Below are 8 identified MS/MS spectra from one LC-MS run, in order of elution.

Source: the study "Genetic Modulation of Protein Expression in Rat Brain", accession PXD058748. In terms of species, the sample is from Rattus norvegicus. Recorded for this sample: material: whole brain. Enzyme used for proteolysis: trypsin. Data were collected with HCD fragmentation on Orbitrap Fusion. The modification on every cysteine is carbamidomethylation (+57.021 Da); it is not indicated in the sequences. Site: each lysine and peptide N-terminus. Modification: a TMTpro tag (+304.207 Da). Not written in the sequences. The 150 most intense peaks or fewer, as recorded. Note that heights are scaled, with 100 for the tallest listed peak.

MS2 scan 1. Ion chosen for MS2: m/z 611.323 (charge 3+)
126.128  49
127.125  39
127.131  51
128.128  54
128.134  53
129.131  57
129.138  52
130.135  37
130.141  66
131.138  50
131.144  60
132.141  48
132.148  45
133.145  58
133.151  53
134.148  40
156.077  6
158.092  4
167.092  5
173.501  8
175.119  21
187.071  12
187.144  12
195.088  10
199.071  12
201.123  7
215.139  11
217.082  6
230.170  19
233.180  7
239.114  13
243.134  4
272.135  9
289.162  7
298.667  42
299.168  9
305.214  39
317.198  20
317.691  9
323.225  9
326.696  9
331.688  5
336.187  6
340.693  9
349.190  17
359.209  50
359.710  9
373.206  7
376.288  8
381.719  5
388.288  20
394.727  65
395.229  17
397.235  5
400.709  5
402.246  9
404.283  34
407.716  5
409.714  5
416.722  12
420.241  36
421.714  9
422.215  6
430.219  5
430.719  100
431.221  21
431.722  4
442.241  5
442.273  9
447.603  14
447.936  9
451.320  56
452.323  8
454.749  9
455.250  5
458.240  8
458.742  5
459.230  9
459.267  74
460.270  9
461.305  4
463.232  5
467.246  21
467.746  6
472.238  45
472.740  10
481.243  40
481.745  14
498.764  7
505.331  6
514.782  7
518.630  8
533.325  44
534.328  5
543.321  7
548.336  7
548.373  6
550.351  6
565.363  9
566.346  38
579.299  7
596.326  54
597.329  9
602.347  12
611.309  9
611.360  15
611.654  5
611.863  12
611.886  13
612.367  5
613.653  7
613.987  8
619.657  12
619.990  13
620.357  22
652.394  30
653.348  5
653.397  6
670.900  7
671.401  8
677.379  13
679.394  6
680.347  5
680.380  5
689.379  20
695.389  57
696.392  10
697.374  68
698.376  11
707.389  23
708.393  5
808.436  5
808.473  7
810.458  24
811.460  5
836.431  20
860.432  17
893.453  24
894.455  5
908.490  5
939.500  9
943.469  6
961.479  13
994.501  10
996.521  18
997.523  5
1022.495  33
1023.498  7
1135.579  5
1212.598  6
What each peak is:
* 175.119 = y(1)
* 289.162 = y(2)
* 402.246 = y(3)
* 459.267 = y(4)
* 596.326 = y(5)
* 298.667 = y(5) 2+
* 697.374 = y(6)
* 349.190 = y(6) 2+
* 810.458 = y(7)
* 939.500 = y(8)
* 996.521 = y(9)
* 498.764 = y(9) 2+
* 1212.598 = y(11)
* 404.283 = b(1)
* 533.325 = b(2)
* 620.357 = b(3)
* 707.389 = b(4)
* 836.431 = b(5)
* 893.453 = b(6)
* 1022.495 = b(7)
* 1135.579 = b(8)
* 158.092 = y(1)-NH3
* 272.135 = y(2)-NH3
* 442.241 = y(4)-NH3
* 579.299 = y(5)-NH3
* 680.347 = y(6)-NH3
* 602.347 = b(3)-H2O
* 689.379 = b(4)-H2O
* 376.288 = a(1)
* 505.331 = a(2)
* 679.394 = a(4)
* 808.436 = a(5)
* 994.501 = a(7)
* 422.215 = int(HGLN)
* 481.243 = int(EITH)
* 305.214 = cleaved tag
* 126.128 = tag reporter
* 127.125 = tag reporter
* 127.131 = tag reporter
* 128.128 = tag reporter
* 128.134 = tag reporter
* 129.131 = tag reporter
* 129.138 = tag reporter
* 130.135 = tag reporter
* 130.141 = tag reporter
* 131.138 = tag reporter
* 131.144 = tag reporter
* 132.141 = tag reporter
* 132.148 = tag reporter
* 133.145 = tag reporter
* 133.151 = tag reporter
* 134.148 = tag reporter
* 299.168 = y(5) 2+ 13C
* 460.270 = y(4) 13C
* 534.328 = b(2) 13C
* 597.329 = y(5) 13C
* 698.376 = y(6) 13C
* 708.393 = b(4) 13C
* 811.460 = y(7) 13C
* 894.455 = b(6) 13C
* 997.523 = y(9) 13C
* 1023.498 = b(7) 13C
Best match: VESSEGEITHGLNR - 99%
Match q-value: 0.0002
Source protein: SR-related CTD-associated factor 11 (Scaf11, A0A8I6GKB6)
Neutral mass: 1830.947 Da

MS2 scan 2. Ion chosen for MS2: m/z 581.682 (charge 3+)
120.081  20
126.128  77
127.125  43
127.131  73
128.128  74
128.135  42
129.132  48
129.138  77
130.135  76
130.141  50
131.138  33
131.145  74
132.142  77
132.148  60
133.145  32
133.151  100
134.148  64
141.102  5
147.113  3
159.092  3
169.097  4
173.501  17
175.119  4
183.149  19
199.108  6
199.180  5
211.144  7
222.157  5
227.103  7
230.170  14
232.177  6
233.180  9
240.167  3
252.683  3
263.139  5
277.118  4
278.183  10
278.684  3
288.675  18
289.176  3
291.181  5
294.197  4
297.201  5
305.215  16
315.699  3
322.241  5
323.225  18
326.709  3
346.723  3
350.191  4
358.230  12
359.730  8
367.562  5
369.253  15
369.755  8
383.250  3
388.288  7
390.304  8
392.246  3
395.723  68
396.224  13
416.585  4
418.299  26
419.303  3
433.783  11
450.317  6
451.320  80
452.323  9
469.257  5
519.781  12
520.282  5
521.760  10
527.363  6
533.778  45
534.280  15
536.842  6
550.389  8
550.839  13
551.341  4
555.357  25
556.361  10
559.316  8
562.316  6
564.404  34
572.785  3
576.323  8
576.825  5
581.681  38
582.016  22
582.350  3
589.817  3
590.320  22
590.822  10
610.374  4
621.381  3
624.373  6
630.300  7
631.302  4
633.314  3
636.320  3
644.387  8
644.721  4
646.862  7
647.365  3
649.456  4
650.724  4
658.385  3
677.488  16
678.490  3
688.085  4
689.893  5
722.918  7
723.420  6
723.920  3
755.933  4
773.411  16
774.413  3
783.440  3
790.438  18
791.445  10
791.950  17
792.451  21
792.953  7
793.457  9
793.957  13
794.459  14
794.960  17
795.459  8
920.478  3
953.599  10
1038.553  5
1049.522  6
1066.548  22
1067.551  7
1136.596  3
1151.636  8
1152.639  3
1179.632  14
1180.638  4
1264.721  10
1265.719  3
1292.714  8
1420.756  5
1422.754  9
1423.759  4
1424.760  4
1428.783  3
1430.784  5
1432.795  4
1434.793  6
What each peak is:
* 451.320 = y(1)
* 564.404 = y(2)
* 677.488 = y(3)
* 953.599 = y(5)
* 288.675 = b(2) 2+
* 790.438 = b(4)
* 395.723 = b(4) 2+
* 469.257 = b(5) 2+
* 1066.548 = b(6)
* 533.778 = b(6) 2+
* 1179.632 = b(7)
* 590.320 = b(7) 2+
* 1292.714 = b(8)
* 646.862 = b(8) 2+
* 1264.721 = y(8)-H2O
* 559.316 = b(2)-NH3
* 658.385 = b(3)-NH3
* 773.411 = b(4)-NH3
* 920.478 = b(5)-NH3
* 1049.522 = b(6)-NH3
* 1038.553 = a(6)
* 1151.636 = a(7)
* 581.681 = p 3+
* 277.118 = int(FE)
* 120.081 = imm. F
* 305.215 = cleaved tag
* 126.128 = tag reporter
* 127.125 = tag reporter
* 127.131 = tag reporter
* 128.128 = tag reporter
* 128.135 = tag reporter
* 129.132 = tag reporter
* 129.138 = tag reporter
* 130.135 = tag reporter
* 130.141 = tag reporter
* 131.138 = tag reporter
* 131.145 = tag reporter
* 132.142 = tag reporter
* 132.148 = tag reporter
* 133.145 = tag reporter
* 133.151 = tag reporter
* 134.148 = tag reporter
* 289.176 = b(2) 2+ 13C
* 396.224 = b(4) 2+ 13C
* 452.323 = y(1) 13C
* 534.280 = b(6) 2+ 13C
* 582.016 = p 3+ 13C
* 582.350 = p 3+ 13C2
* 590.822 = b(7) 2+ 13C
* 647.365 = b(8) 2+ 13C
* 678.490 = y(3) 13C
* 774.413 = b(4)-NH3 13C
* 791.445 = b(4) 13C
* 1067.551 = b(6) 13C
* 1152.639 = a(7) 13C
* 1180.638 = b(7) 13C
* 1265.719 = y(8)-H2O 13C
Best match: RDVDFELIK - 99%
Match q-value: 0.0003
Source protein: T-complex protein 1 subunit epsilon (Cct5, Q68FQ0)
Neutral mass: 1742.024 Da

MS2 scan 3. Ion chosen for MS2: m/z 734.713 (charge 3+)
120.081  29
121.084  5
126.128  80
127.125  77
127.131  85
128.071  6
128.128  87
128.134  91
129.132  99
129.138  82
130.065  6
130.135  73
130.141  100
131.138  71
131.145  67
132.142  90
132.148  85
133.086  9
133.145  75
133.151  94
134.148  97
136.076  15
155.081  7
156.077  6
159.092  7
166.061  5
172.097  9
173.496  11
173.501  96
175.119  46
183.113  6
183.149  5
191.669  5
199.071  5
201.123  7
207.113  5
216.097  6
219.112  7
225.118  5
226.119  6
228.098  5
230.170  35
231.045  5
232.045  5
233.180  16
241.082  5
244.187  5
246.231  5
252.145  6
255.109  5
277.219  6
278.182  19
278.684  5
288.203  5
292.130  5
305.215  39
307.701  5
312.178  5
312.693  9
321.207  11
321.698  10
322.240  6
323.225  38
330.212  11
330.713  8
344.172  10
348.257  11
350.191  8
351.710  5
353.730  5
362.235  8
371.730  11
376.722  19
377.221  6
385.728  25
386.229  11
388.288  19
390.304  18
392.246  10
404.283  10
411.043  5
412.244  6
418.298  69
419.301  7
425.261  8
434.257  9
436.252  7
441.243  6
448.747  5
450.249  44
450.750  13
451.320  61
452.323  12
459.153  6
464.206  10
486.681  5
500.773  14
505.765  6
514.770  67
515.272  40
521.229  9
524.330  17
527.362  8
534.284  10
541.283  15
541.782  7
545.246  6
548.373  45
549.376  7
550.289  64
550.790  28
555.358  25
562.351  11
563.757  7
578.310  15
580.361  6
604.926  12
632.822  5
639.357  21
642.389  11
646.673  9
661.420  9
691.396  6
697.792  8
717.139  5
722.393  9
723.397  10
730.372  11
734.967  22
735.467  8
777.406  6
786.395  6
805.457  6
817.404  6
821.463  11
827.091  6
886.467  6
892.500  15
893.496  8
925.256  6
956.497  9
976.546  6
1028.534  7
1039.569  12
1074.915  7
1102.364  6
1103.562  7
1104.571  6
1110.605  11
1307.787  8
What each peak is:
* 175.119 = y(1)
* 312.178 = y(2)
* 425.261 = y(3)
* 524.330 = y(4)
* 639.357 = y(5)
* 786.395 = y(6)
* 956.497 = y(8)
* 1103.562 = y(9)
* 418.298 = b(1)
* 555.358 = b(2)
* 278.182 = b(2) 2+
* 642.389 = b(3)
* 321.698 = b(3) 2+
* 385.728 = b(4) 2+
* 450.249 = b(5) 2+
* 1028.534 = b(6)
* 514.770 = b(6) 2+
* 550.289 = b(7) 2+
* 722.393 = y(6)-CH4SO
* 821.463 = y(7)-CH4SO
* 892.500 = y(8)-CH4SO
* 1039.569 = y(9)-CH4SO
* 1110.605 = y(10)-CH4SO
* 312.693 = b(3)-H2O 2+
* 376.722 = b(4)-H2O 2+
* 441.243 = b(5)-H2O 2+
* 505.765 = b(6)-H2O 2+
* 541.283 = b(7)-H2O 2+
* 390.304 = a(1)
* 527.362 = a(2)
* 120.081 = imm. F
* 305.215 = cleaved tag
* 126.128 = tag reporter
* 127.125 = tag reporter
* 127.131 = tag reporter
* 128.128 = tag reporter
* 128.134 = tag reporter
* 129.132 = tag reporter
* 129.138 = tag reporter
* 130.135 = tag reporter
* 130.141 = tag reporter
* 131.138 = tag reporter
* 131.145 = tag reporter
* 132.142 = tag reporter
* 132.148 = tag reporter
* 133.145 = tag reporter
* 133.151 = tag reporter
* 134.148 = tag reporter
* 121.084 = imm. F 13C
* 278.684 = b(2) 2+ 13C
* 377.221 = b(4)-H2O 2+ 13C
* 386.229 = b(4) 2+ 13C
* 419.301 = b(1) 13C
* 450.750 = b(5) 2+ 13C
* 515.272 = b(6) 2+ 13C
* 541.782 = b(7)-H2O 2+ 13C
* 550.790 = b(7) 2+ 13C
* 893.496 = y(8)-CH4SO 13C
* 1104.571 = y(9) 13C
Best match: IHSQEEAFAVM[Oxidation]DVLHR - 99%
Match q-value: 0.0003
Neutral mass: 2201.117 Da

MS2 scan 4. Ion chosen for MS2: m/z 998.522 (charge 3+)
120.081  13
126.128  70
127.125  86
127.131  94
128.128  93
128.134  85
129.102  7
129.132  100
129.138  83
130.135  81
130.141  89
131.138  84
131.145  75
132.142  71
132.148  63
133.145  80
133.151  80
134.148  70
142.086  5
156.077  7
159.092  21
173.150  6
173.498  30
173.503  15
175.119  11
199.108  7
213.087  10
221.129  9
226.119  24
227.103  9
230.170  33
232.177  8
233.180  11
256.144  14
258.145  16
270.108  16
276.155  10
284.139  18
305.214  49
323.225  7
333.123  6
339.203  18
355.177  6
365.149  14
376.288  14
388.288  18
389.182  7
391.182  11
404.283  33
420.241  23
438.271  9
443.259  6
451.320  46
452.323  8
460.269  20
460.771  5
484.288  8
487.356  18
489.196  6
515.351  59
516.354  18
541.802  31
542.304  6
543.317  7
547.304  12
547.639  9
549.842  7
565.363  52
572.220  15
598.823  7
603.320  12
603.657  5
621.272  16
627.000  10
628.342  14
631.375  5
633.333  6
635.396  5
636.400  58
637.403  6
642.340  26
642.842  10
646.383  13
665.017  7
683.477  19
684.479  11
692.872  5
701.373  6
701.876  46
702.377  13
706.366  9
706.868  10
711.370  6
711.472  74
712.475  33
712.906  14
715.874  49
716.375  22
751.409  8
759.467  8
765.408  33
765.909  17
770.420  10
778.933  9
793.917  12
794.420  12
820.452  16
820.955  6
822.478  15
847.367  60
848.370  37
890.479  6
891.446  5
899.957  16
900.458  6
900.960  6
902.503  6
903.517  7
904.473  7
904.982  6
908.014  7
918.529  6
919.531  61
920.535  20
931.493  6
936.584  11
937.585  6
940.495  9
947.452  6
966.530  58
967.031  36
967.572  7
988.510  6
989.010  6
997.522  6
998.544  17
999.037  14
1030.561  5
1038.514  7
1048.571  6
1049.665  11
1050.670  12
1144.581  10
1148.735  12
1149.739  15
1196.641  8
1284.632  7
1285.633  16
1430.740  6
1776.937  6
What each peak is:
* 451.320 = y(1)
* 565.363 = y(2)
* 636.400 = y(3)
* 822.478 = y(4)
* 919.531 = y(5)
* 460.269 = y(5) 2+
* 1048.571 = y(6)
* 420.241 = b(1)
* 967.572 = b(3)
* 484.288 = b(3) 2+
* 541.802 = b(4) 2+
* 1196.641 = b(5)
* 598.823 = b(5) 2+
* 642.340 = b(6) 2+
* 1430.740 = b(7)
* 715.874 = b(7) 2+
* 765.408 = b(8) 2+
* 793.917 = b(9) 2+
* 899.957 = b(11) 2+
* 902.503 = y(5)-NH3
* 1030.561 = y(6)-H2O
* 633.333 = b(6)-H2O 2+
* 706.868 = b(7)-H2O 2+
* 891.446 = b(11)-NH3 2+
* 270.108 = int(GPD)
* 355.177 = int(PWA)
* 489.196 = int(PDFE)
* 120.081 = imm. F
* 159.092 = imm. W
* 305.214 = cleaved tag
* 126.128 = tag reporter
* 127.125 = tag reporter
* 127.131 = tag reporter
* 128.128 = tag reporter
* 128.134 = tag reporter
* 129.132 = tag reporter
* 129.138 = tag reporter
* 130.135 = tag reporter
* 130.141 = tag reporter
* 131.138 = tag reporter
* 131.145 = tag reporter
* 132.142 = tag reporter
* 132.148 = tag reporter
* 133.145 = tag reporter
* 133.151 = tag reporter
* 134.148 = tag reporter
* 452.323 = y(1) 13C
* 460.771 = y(5) 2+ 13C
* 542.304 = b(4) 2+ 13C
* 637.403 = y(3) 13C
* 642.842 = b(6) 2+ 13C
* 716.375 = b(7) 2+ 13C
* 765.909 = b(8) 2+ 13C
* 794.420 = b(9) 2+ 13C
* 900.458 = b(11) 2+ 13C
* 900.960 = b(11) 2+ 13C2
* 920.535 = y(5) 13C
Best match: DKDDNSFVGPDFEPWANK - 99%
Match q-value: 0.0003
Neutral mass: 2992.544 Da

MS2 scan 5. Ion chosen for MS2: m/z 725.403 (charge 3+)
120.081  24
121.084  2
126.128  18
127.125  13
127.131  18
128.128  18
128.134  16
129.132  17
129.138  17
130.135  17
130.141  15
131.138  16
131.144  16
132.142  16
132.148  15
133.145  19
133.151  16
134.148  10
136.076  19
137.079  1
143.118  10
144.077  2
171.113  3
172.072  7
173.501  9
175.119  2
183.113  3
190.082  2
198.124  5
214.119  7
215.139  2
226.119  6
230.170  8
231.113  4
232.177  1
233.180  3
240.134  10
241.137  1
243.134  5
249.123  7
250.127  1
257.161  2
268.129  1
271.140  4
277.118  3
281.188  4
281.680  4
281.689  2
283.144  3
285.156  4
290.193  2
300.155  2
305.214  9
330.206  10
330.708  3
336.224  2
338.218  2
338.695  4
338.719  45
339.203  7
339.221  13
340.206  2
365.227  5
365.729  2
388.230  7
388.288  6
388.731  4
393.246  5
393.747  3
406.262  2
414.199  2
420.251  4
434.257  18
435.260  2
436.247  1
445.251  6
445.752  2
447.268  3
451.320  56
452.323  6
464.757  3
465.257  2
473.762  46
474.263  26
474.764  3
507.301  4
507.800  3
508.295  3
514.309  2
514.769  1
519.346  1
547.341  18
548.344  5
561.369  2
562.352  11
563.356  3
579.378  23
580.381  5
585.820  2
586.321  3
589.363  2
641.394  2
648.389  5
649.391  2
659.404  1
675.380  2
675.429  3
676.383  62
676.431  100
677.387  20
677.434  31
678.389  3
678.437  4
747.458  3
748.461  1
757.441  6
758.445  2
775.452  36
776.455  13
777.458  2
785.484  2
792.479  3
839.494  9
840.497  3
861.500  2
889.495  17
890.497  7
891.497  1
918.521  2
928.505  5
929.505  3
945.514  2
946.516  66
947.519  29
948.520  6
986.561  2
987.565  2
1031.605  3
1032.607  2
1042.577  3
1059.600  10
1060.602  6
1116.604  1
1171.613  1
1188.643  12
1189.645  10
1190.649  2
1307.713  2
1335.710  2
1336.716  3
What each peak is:
* 451.320 = y(1)
* 579.378 = y(2)
* 290.193 = y(2) 2+
* 676.431 = y(3)
* 338.719 = y(3) 2+
* 839.494 = y(4)
* 420.251 = y(4) 2+
* 986.561 = y(5)
* 434.257 = b(1)
* 547.341 = b(2)
* 676.383 = b(3)
* 775.452 = b(4)
* 889.495 = b(5)
* 946.516 = b(6)
* 1059.600 = b(7)
* 1188.643 = b(8)
* 1335.710 = b(9)
* 561.369 = y(2)-H2O
* 562.352 = y(2)-NH3
* 281.680 = y(2)-NH3 2+
* 659.404 = y(3)-NH3
* 330.206 = y(3)-NH3 2+
* 757.441 = b(4)-H2O
* 928.505 = b(6)-H2O
* 1042.577 = b(7)-NH3
* 1171.613 = b(8)-NH3
* 406.262 = a(1)
* 519.346 = a(2)
* 648.389 = a(3)
* 747.458 = a(4)
* 861.500 = a(5)
* 918.521 = a(6)
* 1031.605 = a(7)
* 1307.713 = a(9)
* 143.118 = int(GI-CO)
* 144.077 = int(NG-CO)
* 171.113 = int(GI)
* 172.072 = int(NG)
* 198.124 = int(PQ-CO)
* 214.119 = int(VN)
* 215.139 = int(LE-CO)
* 226.119 = int(PQ)
* 243.134 = int(LE)
* 249.123 = int(EF-CO)
* 271.140 = int(VNG)
* 277.118 = int(EF)
* 285.156 = int(NGI)
* 300.155 = int(GIE)
* 414.199 = int(NGIE)
* 120.081 = imm. F
* 136.076 = imm. Y
* 305.214 = cleaved tag
* 126.128 = tag reporter
* 127.125 = tag reporter
* 127.131 = tag reporter
* 128.128 = tag reporter
* 128.134 = tag reporter
* 129.132 = tag reporter
* 129.138 = tag reporter
* 130.135 = tag reporter
* 130.141 = tag reporter
* 131.138 = tag reporter
* 131.144 = tag reporter
* 132.142 = tag reporter
* 132.148 = tag reporter
* 133.145 = tag reporter
* 133.151 = tag reporter
* 134.148 = tag reporter
* 121.084 = imm. F 13C
* 137.079 = imm. Y 13C
* 250.127 = int(EF-CO) 13C
* 330.708 = y(3)-NH3 2+ 13C
* 339.221 = y(3) 2+ 13C
* 435.260 = b(1) 13C
* 452.323 = y(1) 13C
* 548.344 = b(2) 13C
* 563.356 = y(2)-NH3 13C
* 580.381 = y(2) 13C
* 649.391 = a(3) 13C
* 677.387 = b(3) 13C
* 677.434 = y(3) 13C
* 678.389 = b(3) 13C2
* 678.437 = y(3) 13C2
* 748.461 = a(4) 13C
* 758.445 = b(4)-H2O 13C
* 776.455 = b(4) 13C
* 777.458 = b(4) 13C2
* 840.497 = y(4) 13C
* 890.497 = b(5) 13C
* 891.497 = b(5) 13C2
* 929.505 = b(6)-H2O 13C
* 947.519 = b(6) 13C
* 948.520 = b(6) 13C2
* 987.565 = y(5) 13C
* 1032.607 = a(7) 13C
* 1060.602 = b(7) 13C
* 1189.645 = b(8) 13C
* 1190.649 = b(8) 13C2
* 1336.716 = b(9) 13C
Best match: ELEVNGIEFYPQK - 99%
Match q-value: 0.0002
Neutral mass: 2173.187 Da

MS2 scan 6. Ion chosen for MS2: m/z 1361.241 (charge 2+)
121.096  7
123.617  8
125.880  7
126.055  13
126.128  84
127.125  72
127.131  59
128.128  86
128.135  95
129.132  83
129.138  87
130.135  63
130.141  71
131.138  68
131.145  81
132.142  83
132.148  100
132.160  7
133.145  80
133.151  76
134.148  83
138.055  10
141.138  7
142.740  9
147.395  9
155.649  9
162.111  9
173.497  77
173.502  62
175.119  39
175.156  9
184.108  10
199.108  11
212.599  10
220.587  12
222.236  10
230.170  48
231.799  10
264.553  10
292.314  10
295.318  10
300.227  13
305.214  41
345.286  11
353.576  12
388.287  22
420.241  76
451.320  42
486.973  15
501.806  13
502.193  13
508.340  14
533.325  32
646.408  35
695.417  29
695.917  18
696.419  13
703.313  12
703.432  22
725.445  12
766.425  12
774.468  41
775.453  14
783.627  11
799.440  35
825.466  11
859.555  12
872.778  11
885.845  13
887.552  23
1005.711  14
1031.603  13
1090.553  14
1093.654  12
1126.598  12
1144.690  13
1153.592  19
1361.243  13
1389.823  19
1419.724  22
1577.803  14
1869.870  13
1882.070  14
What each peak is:
* 175.119 = y(1)
* 799.440 = y(7)
* 1419.724 = y(13)
* 1577.803 = y(15)
* 420.241 = b(1)
* 533.325 = b(2)
* 646.408 = b(3)
* 703.432 = b(4)
* 774.468 = b(5)
* 887.552 = b(6)
* 1031.603 = b(8)
* 1144.690 = b(9)
* 859.555 = a(6)
* 1361.243 = p 2+
* 305.214 = cleaved tag
* 126.128 = tag reporter
* 127.125 = tag reporter
* 127.131 = tag reporter
* 128.128 = tag reporter
* 128.135 = tag reporter
* 129.132 = tag reporter
* 129.138 = tag reporter
* 130.135 = tag reporter
* 130.141 = tag reporter
* 131.138 = tag reporter
* 131.145 = tag reporter
* 132.142 = tag reporter
* 132.148 = tag reporter
* 133.145 = tag reporter
* 133.151 = tag reporter
* 134.148 = tag reporter
Best match: DLLGAISGIASPYTASTPNINSVR - 90%
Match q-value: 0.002
Source protein: Dedicator of cytokinesis 9 (Dock9, F1LSM8)
Neutral mass: 2720.467 Da

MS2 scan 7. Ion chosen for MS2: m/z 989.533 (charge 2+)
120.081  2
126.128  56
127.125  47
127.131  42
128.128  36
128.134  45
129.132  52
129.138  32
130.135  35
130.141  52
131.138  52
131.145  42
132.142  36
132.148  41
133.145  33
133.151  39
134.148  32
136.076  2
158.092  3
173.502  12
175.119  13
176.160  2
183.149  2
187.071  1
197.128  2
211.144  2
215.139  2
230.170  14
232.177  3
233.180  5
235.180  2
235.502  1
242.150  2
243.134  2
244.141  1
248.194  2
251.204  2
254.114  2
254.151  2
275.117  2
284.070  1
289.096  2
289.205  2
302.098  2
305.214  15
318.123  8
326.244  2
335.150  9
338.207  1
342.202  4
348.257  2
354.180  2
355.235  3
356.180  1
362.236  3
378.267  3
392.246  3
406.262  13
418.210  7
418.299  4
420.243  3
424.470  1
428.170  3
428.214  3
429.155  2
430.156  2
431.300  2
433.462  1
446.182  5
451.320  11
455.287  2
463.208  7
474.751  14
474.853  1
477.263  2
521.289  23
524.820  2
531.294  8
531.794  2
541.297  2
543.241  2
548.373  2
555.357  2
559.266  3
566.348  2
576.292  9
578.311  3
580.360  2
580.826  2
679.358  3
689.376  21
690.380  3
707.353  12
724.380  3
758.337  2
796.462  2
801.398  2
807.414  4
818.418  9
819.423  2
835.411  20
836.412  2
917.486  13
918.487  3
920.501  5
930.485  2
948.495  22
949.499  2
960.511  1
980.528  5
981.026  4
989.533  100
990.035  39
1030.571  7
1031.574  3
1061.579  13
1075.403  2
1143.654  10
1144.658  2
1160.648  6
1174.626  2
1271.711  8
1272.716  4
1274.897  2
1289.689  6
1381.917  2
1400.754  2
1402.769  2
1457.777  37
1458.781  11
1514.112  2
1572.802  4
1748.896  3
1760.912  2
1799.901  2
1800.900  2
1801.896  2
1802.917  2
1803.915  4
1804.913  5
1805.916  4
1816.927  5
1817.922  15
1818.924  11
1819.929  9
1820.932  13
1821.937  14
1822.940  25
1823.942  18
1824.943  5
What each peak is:
* 175.119 = y(1)
* 335.150 = y(2)
* 463.208 = y(3)
* 576.292 = y(4)
* 689.376 = y(5)
* 818.418 = y(6)
* 917.486 = y(7)
* 1030.571 = y(8)
* 1143.654 = y(9)
* 1271.711 = y(10)
* 1400.754 = y(11)
* 1457.777 = y(12)
* 1572.802 = y(13)
* 406.262 = b(1)
* 521.289 = b(2)
* 578.311 = b(3)
* 707.353 = b(4)
* 835.411 = b(5)
* 948.495 = b(6)
* 1061.579 = b(7)
* 1160.648 = b(8)
* 1289.689 = b(9)
* 1402.769 = b(10)
* 158.092 = y(1)-NH3
* 318.123 = y(2)-NH3
* 446.182 = y(3)-NH3
* 559.266 = y(4)-NH3
* 801.398 = y(6)-NH3
* 930.485 = b(6)-H2O
* 378.267 = a(1)
* 679.358 = a(4)
* 807.414 = a(5)
* 920.501 = a(6)
* 980.528 = p-H2O 2+
* 989.533 = p 2+
* 187.071 = int(GE)
* 215.139 = int(EI-CO)
* 242.150 = int(QL)
* 243.134 = int(EI)
* 289.096 = int(QC)
* 302.098 = int(DGE)
* 326.244 = int(LIV)
* 342.202 = int(IVE)
* 355.235 = int(QLI)
* 428.214 = int(GEQL)
* 430.156 = int(DGEQ)
* 455.287 = int(LIVE)
* 305.214 = cleaved tag
* 126.128 = tag reporter
* 127.125 = tag reporter
* 127.131 = tag reporter
* 128.128 = tag reporter
* 128.134 = tag reporter
* 129.132 = tag reporter
* 129.138 = tag reporter
* 130.135 = tag reporter
* 130.141 = tag reporter
* 131.138 = tag reporter
* 131.145 = tag reporter
* 132.142 = tag reporter
* 132.148 = tag reporter
* 133.145 = tag reporter
* 133.151 = tag reporter
* 134.148 = tag reporter
* 690.380 = y(5) 13C
* 819.423 = y(6) 13C
* 836.412 = b(5) 13C
* 918.487 = y(7) 13C
* 949.499 = b(6) 13C
* 981.026 = p-H2O 2+ 13C
* 990.035 = p 2+ 13C
* 1031.574 = y(8) 13C
* 1144.658 = y(9) 13C
* 1272.716 = y(10) 13C
* 1458.781 = y(12) 13C
Best match: TDGEQLIVEILQCR - 99%
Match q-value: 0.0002
Source protein: Protein piccolo (Pclo, Q9JKS6)
Neutral mass: 1977.051 Da

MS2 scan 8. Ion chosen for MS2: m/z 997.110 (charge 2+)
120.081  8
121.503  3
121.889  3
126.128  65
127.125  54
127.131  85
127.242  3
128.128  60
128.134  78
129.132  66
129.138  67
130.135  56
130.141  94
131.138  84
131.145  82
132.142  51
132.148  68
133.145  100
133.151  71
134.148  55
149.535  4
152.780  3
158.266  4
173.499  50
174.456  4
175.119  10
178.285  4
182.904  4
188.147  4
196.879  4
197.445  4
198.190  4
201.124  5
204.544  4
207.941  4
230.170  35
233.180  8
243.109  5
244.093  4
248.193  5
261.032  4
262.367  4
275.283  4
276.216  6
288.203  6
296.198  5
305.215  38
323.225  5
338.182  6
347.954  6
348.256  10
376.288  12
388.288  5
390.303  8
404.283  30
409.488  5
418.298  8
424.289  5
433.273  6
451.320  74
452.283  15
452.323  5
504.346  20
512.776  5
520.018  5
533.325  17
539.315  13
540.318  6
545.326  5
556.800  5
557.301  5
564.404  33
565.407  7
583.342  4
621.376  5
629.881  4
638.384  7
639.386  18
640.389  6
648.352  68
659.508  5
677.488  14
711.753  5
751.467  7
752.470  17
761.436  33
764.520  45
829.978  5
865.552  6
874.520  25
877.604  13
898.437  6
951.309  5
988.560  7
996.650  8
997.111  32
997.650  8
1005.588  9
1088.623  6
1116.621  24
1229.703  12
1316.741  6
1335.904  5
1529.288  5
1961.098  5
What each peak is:
* 451.320 = y(1)
* 564.404 = y(2)
* 677.488 = y(3)
* 764.520 = y(4)
* 877.604 = y(5)
* 404.283 = b(1)
* 533.325 = b(2)
* 648.352 = b(3)
* 761.436 = b(4)
* 874.520 = b(5)
* 988.560 = b(6)
* 1116.621 = b(7)
* 1229.703 = b(8)
* 1316.741 = b(9)
* 376.288 = a(1)
* 1088.623 = a(7)
* 997.111 = p 2+
* 201.124 = int(IS)
* 243.109 = int(NQ)
* 305.215 = cleaved tag
* 126.128 = tag reporter
* 127.125 = tag reporter
* 127.131 = tag reporter
* 128.128 = tag reporter
* 128.134 = tag reporter
* 129.132 = tag reporter
* 129.138 = tag reporter
* 130.135 = tag reporter
* 130.141 = tag reporter
* 131.138 = tag reporter
* 131.145 = tag reporter
* 132.142 = tag reporter
* 132.148 = tag reporter
* 133.145 = tag reporter
* 133.151 = tag reporter
* 134.148 = tag reporter
* 452.323 = y(1) 13C
* 565.407 = y(2) 13C
Best match: VEDLLNQISLLK - 99%
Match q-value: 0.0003
Source protein: Family with sequence similarity 184, member A (Fam184a, F1LW90)
Neutral mass: 1992.205 Da